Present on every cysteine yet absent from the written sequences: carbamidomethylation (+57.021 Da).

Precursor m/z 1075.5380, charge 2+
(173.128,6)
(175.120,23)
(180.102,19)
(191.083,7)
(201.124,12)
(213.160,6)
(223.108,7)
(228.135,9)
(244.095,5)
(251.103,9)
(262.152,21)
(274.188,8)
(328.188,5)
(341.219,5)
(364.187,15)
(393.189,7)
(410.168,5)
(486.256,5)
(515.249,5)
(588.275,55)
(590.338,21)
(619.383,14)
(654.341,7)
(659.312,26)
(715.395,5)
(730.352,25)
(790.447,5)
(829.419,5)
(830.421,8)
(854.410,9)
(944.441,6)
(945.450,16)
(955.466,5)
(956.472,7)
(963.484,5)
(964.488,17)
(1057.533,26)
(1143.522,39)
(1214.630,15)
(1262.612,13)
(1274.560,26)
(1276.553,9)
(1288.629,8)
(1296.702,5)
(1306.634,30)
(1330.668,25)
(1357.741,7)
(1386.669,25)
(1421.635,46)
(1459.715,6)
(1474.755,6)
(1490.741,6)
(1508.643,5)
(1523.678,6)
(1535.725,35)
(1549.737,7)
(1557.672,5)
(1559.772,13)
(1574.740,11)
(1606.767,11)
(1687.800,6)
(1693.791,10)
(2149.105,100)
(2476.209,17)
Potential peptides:
- TVYVLDEPTTGLHFDDISK (probable, 85%)
- VDITTEALGTDQDGNPVYLK with an M+1 precursor (outside chance, 5%)
Calculated monoisotopic mass: 2149.0579 Da
Share of listed intensity explained: 11%
Backbone bonds with an ion: 5 of 18
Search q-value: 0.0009
Protein match: UvrABC system protein A (uvrA4, A0ABY3Z8P0)
Residues: 916-934
Observed mass: 2149.061 Da
Stretches of unproven order: T1-V2, V4-L5, P8-K19
Peak assignments for the first candidate:
* 173.128 = a2
* 201.124 = b2
* 364.187 = b3
* 730.352 = y13²⁺
* 1330.668 = y12
* 1459.715 = y13
* 1574.740 = y14

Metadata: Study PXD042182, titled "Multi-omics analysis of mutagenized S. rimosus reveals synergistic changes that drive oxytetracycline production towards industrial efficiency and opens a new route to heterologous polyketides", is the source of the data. Sample origin: Streptomyces rimosus subsp. rimosus. Recorded for this sample: material: cells. The peptides come from proteins digested with trypsin. Analysis was carried out on Q Exactive HF. Peaks come from MaxQuant's processed lists, in which most multiply charged fragments are given as 1+.